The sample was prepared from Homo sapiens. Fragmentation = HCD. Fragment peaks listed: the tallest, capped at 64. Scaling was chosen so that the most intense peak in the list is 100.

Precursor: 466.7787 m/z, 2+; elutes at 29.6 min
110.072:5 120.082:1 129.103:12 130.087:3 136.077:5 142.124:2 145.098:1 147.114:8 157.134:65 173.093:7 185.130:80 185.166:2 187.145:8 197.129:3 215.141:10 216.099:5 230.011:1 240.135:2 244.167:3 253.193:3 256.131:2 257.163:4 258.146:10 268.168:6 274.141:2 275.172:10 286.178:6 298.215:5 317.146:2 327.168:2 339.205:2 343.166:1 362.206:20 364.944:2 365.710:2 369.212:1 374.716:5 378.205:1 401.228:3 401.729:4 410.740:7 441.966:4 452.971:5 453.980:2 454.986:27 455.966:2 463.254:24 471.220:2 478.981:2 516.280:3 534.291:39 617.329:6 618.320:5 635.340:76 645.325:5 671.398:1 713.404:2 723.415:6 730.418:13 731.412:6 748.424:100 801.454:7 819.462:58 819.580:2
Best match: IALTATSQK
P(correct): 0.99
Also possible: none in contention
Mods: none; Chemical formula: C40H73N11O14; Error: +9.6 ppm; Intensity explained: 84%; Cleavages seen: 8 of 8; Measured neutral mass: 931.543 Da; Residues whose order the peaks leave open: none
Matched peaks:
110.072 5 ?
120.082 1 ?
129.103 12 y1-H2O
130.087 3 y1-NH3
136.077 5 ?
142.124 2 ?
145.098 1 internal TA-CO
147.114 8 y1
157.134 65 a2
173.093 7 internal TA
185.130 80 b2
185.166 2 ?
187.145 8 internal LT-CO
197.129 3 internal LT-H2O
215.141 10 internal LT
216.099 5 internal SQ
230.011 1 ?
240.135 2 ?
244.167 3 ?
253.193 3 ?
256.131 2 internal TAT-H2O
257.163 4 y2-H2O
258.146 10 y2-NH3
268.168 6 internal ALT-H2O
274.141 2 internal TAT
275.172 10 y2
286.178 6 internal ALT
298.215 5 b3
317.146 2 internal TSQ
327.168 2 ?
339.205 2 ?
343.166 1 ?
362.206 20 y3
364.944 2 ?
365.710 2 y7-H2O²⁺
369.212 1 ?
374.716 5 y7²⁺
378.205 1 ?
401.228 3 y8-H2O²⁺
401.729 4 ?
410.740 7 ?
441.966 4 ?
452.971 5 ?
453.980 2 ?
454.986 27 ?
455.966 2 ?
463.254 24 y4
471.220 2 ?
478.981 2 ?
516.280 3 y5-H2O
534.291 39 y5
617.329 6 y6-H2O
618.320 5 ?
635.340 76 y6
645.325 5 ?
671.398 1 ?
713.404 2 ?
723.415 6 ?
730.418 13 y7-H2O
731.412 6 ?
748.424 100 y7
801.454 7 y8-H2O
819.462 58 y8
819.580 2 ?